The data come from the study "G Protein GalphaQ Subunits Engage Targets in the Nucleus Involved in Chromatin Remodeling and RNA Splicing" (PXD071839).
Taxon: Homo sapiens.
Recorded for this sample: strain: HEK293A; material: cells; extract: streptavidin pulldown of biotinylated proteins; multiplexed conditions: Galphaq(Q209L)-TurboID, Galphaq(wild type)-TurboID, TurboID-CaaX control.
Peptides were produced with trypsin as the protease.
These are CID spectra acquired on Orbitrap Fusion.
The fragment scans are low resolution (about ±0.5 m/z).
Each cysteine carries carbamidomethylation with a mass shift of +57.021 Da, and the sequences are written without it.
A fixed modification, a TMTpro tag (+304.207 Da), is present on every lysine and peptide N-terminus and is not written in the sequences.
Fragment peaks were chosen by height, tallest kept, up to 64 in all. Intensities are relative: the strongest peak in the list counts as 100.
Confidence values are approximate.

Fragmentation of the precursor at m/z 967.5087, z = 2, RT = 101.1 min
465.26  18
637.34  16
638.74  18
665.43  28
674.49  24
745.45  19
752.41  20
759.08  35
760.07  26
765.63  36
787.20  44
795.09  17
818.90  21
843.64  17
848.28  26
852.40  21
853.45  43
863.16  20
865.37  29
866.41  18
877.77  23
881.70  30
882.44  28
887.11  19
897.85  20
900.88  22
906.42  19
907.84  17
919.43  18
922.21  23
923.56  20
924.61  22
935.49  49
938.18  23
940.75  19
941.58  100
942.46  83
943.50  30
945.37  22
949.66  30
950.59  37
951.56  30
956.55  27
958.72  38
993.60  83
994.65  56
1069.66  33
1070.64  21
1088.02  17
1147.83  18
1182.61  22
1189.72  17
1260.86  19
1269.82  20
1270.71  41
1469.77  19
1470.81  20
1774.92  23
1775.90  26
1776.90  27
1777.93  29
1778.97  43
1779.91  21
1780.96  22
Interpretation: CAESLQPVAAAVEER
Estimated probability: 0.99
Mods: only the fixed ones; Chemical formula: C75[13C]7H137N21[15N]2O28S; Theoretical neutral mass: 1932.9900 Da; Precursor error: +6.7 ppm; Share of listed intensity explained: 33%; Bond coverage: 7 of 14; From protein: Biorientation of chromosomes in cell division protein 1-like 1 (BOD1L1, Q8NFC6); Residues: 2164-2178; Protein's organism: Homo sapiens; Measured neutral mass: 1933.003 Da
Interpreted peaks:
ion	m/z
y6	674.49
y7	745.45
y9	941.58
y10	1069.66
y11	1182.61
y12	1269.82
y14	1469.77
b1	465.26
b3	665.43
b4	752.41
b6	993.60
b8	1189.72
b9	1260.86
y9-H2O	923.56
a3	637.34
precursor-H2O++	958.72
b6 13C	994.65
y10 13C	1070.64
y14 13C	1470.81